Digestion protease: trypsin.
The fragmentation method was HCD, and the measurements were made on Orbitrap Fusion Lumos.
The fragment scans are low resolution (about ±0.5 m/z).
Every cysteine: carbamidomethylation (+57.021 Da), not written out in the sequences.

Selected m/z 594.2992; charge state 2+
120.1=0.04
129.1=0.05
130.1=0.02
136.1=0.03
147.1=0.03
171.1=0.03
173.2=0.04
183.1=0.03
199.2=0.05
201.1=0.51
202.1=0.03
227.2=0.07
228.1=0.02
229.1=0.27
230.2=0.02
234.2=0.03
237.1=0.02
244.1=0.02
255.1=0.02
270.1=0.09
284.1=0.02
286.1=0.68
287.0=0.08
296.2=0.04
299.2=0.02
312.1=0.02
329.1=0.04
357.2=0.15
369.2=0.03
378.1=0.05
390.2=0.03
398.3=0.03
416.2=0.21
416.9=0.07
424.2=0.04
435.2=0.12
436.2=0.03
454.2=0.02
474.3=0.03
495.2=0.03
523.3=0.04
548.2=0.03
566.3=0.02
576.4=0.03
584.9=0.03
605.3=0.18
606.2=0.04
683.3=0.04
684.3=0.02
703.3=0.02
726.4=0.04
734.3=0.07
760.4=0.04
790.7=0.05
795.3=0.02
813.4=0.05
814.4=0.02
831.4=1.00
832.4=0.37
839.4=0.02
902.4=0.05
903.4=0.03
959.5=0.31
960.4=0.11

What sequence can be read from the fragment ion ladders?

With m/z 594.2992 and charge 2+, the precursor has a neutral mass of 1186.584 Da.

Stepping through the y ions from the C-terminus, beginning from water plus a proton (19.018):
y1 147.1: +128.1 = K/Q
y2 234.2: +87.1 = S
y4 378.1: +143.9 = a gap that fits G + S (order open)
y5 435.2: +57.1 = G
y6 548.2: +113.0 = L/I
y7 605.3: +57.1 = G
y8 734.3: +129.0 = E
y9 831.4: +97.1 = P
y10 902.4: +71.0 = A
y11 959.5: +57.1 = G
Remaining mass between the last y ion and MH+: 228.1 = a gap that fits D + L/I, or E + V, or M + P, or N + N (order open)

Series: b; read from: N-terminus; start: a proton (1.007):
b2 229.1: +228.1 = a gap that fits D + L/I, or E + V, or M + P, or N + N (order open)
b3 286.1: +57.0 = G
b4 357.2: +71.1 = A
b5 454.2: +97.0 = P

Result: <gap 228.1>GAPEGLG<gap 143.9>S(K/Q), incomplete where a mass is shown. Each L may be isoleucine.

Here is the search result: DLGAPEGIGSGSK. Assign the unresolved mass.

Gap 228.1 -> DL (228.111)
Gap 143.9 -> SG (144.053)
Total: 1186.583 Da calculated, 1186.584 Da from the precursor.

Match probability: 99%
Marked peaks:
129.1,y1-H2O
147.1,y1
201.1,a2
229.1,b2
234.2,y2
286.1,b3
329.1,a4
357.2,b4
378.1,y4
416.2,y9^2+
435.2,y5
454.2,b5
548.2,y6
605.3,y7
606.2,y7 13C
734.3,y8
813.4,y9-H2O
831.4,y9
832.4,y9 13C
902.4,y10
903.4,y10 13C
959.5,y11
960.4,y11 13C